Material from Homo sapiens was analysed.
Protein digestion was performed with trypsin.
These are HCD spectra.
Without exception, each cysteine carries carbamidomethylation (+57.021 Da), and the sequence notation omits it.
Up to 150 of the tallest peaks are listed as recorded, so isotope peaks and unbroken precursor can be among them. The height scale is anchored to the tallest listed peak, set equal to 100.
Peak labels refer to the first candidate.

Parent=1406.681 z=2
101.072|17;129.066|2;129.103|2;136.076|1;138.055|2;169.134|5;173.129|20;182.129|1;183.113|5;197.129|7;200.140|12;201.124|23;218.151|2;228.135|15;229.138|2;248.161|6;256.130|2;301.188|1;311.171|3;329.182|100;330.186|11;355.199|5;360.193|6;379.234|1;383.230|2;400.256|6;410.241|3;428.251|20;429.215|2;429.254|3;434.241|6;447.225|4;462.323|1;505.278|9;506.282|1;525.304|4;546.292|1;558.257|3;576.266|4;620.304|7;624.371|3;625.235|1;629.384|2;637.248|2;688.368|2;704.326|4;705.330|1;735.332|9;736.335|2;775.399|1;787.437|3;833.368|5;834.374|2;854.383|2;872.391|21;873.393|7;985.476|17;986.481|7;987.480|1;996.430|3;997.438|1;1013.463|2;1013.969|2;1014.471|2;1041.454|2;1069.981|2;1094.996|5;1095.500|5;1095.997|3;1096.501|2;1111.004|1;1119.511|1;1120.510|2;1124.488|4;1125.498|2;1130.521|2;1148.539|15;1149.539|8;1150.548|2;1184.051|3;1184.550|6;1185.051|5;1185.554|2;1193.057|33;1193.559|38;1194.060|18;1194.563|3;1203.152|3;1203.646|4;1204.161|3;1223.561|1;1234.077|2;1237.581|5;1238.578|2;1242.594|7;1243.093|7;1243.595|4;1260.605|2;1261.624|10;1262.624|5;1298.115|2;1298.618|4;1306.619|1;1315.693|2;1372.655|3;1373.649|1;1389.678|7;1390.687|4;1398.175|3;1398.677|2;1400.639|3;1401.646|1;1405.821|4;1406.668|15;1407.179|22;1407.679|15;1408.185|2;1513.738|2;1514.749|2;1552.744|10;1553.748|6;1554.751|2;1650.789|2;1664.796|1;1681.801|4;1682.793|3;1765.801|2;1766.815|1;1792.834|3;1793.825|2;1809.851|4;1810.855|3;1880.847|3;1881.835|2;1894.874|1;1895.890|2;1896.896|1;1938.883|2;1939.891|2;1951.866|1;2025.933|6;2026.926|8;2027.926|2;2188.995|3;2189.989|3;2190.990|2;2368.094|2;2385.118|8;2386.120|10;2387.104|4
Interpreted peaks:
101.072: imm Q
129.103: y1-H2O
136.076: imm Y
169.134: int VP-CO
173.129: a2
183.113: b2-H2O
197.129: int VP
200.140: int VQ-CO
201.124: b2
228.135: int VQ
229.138: int VQ iso1
248.161: y2
301.188: a3
311.171: b3-H2O
329.182: b3
330.186: b3 iso1
360.193: int PVY
400.256: a4
410.241: b4-H2O
428.251: b4
429.254: b4 iso1
434.241: y3
447.225: int PVYS
505.278: y4
506.282: y4 iso1
525.304: b5
576.266: int PVYSE
620.304: y5
624.371: b6
704.326: int PVYSEQ
705.330: int PVYSEQ iso1
735.332: y6
736.335: y6 iso1
787.437: b7
854.383: y7-H2O
872.391: y7
873.393: y7 iso1
985.476: y8
986.481: y8 iso1
987.480: y8 iso2
1013.463: y16++
1013.969: y16++ iso1
1014.471: y16++ iso2
1094.996: y17++
1095.500: y17++ iso1
1095.997: y17++ iso2
1096.501: y17++ iso3
1130.521: y9-H2O
1148.539: y9
1149.539: y9 iso1
1150.548: y9 iso2
1184.051: y19-H2O++
1184.550: y19-NH3++
1185.051: y19-NH3++ iso1
1185.554: y19-NH3++ iso2
1193.057: y19++
1193.559: y19++ iso1
1194.060: y19++ iso2
1194.563: y19++ iso3
1234.077: y20-NH3++
1242.594: y20++
1243.093: y20++ iso1
1243.595: y20++ iso2
1260.605: b11
1261.624: y10
1262.624: y10 iso1
1298.115: y21-NH3++
1298.618: y21-NH3++ iso1
1306.619: y21++
1372.655: y11-NH3
1373.649: y11-NH3 iso1
1389.678: y11
1390.687: y11 iso1
1398.175: precursor-NH3++
1398.677: precursor-NH3++ iso1
1552.744: y12
1553.748: y12 iso1
1554.751: y12 iso2
1681.801: y13
1682.793: y13 iso1
1792.834: y14-NH3
1793.825: y14-NH3 iso1
1809.851: y14
1810.855: y14 iso1
1938.883: y15
1939.891: y15 iso1
2025.933: y16
2026.926: y16 iso1
2027.926: y16 iso2
2188.995: y17
2189.989: y17 iso1
2190.990: y17 iso2
2368.094: y19-NH3
2385.118: y19
2386.120: y19 iso1
2387.104: y19 iso2
Top candidate: TVQVPVYSEQEYQLYLHDDAWTK, probability 0.99
PTMs: none
Elemental formula: C129H186N30O41
Calculated mass: 2811.3392 Da
Share of listed intensity explained: 81%
Backbone bonds with an ion: 20 of 22
Protein's organism: Homo sapiens
Observed mass: 2811.347 Da